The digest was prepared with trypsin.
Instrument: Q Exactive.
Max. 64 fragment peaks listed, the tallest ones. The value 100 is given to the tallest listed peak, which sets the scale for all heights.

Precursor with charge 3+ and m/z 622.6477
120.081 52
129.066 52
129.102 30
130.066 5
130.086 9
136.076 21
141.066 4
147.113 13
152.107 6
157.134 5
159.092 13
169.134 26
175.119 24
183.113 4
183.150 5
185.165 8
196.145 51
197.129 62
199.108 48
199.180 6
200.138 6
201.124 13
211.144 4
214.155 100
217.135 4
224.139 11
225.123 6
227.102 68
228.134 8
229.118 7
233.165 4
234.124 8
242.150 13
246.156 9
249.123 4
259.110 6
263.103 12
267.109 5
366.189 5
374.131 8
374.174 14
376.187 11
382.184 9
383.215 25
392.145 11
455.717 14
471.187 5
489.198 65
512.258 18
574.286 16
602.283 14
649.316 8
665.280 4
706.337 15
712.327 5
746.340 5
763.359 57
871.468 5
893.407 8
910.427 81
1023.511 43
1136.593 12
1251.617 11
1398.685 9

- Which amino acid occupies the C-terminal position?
  Residue: arginine (R).

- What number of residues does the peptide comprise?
  16 residues in total.

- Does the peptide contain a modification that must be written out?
  The answer is no.

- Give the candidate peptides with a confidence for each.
  QIPEFDIIFGGHEHAR (0.99)

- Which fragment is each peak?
  120.081 imm(F), 175.119 y1, 183.150 IP-CO internal, 199.108 PE-CO internal, 201.124 DI-CO internal, 211.144 IP internal, 214.155 a2, 224.139 b2-H2O, 225.123 b2-NH3, 227.102 PE internal, 229.118 DI internal, 242.150 b2, 246.156 y2, 263.103 FD internal, 267.109 HE internal, 366.189 y3-NH3, 374.131 EFD-H2O internal, 374.174 PEF internal, 376.187 FDI internal, 382.184 y7++, 383.215 y3, 392.145 EFD internal, 455.717 y8++, 489.198 PEFD internal, 512.258 y4, 602.283 PEFDI internal, 649.316 y5, 706.337 y6, 712.327 b6-H2O, 763.359 y7, 893.407 y8-NH3, 910.427 y8, 1023.511 y9, 1136.593 y10, 1251.617 y11, 1398.685 y12

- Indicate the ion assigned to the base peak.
  m/z 214.155, ion a2, the first 2 residues (QI), charge 1+, minus CO.

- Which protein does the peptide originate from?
  Phosphatase/nucleotidase (TDE_0870, Q73PC9), residues 272 to 287.